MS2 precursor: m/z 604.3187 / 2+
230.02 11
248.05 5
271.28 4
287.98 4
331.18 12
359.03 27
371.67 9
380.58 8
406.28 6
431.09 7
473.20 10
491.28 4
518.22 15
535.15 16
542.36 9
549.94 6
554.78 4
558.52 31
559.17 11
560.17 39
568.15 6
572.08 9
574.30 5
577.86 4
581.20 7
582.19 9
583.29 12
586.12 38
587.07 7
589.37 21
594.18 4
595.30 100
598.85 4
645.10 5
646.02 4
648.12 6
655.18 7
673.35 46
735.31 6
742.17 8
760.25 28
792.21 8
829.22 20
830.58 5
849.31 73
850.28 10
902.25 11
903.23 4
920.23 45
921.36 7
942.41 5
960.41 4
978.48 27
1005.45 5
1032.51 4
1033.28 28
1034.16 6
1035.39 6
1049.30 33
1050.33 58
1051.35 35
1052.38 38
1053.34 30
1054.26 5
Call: (tmt)-EGGSISC(cam)LR
Match probability: 99%
Lower-ranked matches: n/a
PTMs: a TMT 6/10/11-plex tag on the N-terminus and carbamidomethylation on C7; Calculated monoisotopic mass: 1206.6230 Da; Error: -0.1 ppm; Intensity explained: 48%; Cleavages seen: 8 of 8; Protein: Probable di- and tripeptidase DUG2 (DUG2, P38149); Location: 822-830; Species: Saccharomyces cerevisiae; Measured neutral mass: 1206.623 Da; Order not fixed by the main ion series: none
Assignments: 287.98 y2, 535.15 y4, 735.31 y6, 792.21 y7, 849.31 y8, 359.03 b1, 473.20 b3, 560.17 b4, 673.35 b5, 760.25 b6, 920.23 b7, 1033.28 b8, 431.09 y3-NH3, 655.18 b5-H2O, 902.25 b7-H2O, 331.18 a1, 1005.45 a8, 595.30 precursor-H2O²⁺, 850.28 y8 iso1, 903.23 b7-H2O iso1, 921.36 b7 iso1, 1034.16 b8 iso1

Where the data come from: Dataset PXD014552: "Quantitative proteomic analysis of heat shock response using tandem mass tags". The sample was obtained from Saccharomyces cerevisiae. Sample details: run type: fraction series; method: TMT 2-plex, multinotch SPS-MS3, Orbitrap Fusion; fraction: fraction 11. Fragment tolerance: 0.5 m/z.